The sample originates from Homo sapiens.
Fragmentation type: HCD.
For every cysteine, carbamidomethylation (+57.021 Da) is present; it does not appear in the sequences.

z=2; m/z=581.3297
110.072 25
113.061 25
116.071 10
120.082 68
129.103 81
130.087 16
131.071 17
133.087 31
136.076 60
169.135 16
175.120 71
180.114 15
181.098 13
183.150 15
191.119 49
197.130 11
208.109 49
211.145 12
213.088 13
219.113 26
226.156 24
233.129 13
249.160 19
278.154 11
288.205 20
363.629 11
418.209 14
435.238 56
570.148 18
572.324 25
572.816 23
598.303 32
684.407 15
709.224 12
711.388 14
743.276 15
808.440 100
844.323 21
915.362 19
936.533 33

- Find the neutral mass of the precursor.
  From (m/z − 1.00728) × 2 we get 1160.645 Da.

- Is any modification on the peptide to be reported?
  None to report.

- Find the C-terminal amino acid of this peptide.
  R = arginine.

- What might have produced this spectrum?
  {"QPKPLYPYR": "99%"}

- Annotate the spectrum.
  Y immonium	136.08
y1	175.12
int(PL-CO)	183.15
b2-H2O	208.11
int(PL)	211.15
int(PK)	226.16
y3-NH3	418.21
y3	435.24
prec-H2O 2+	572.32
prec-NH3 2+	572.82
y4	598.30
y5	711.39
y6	808.44
y7	936.53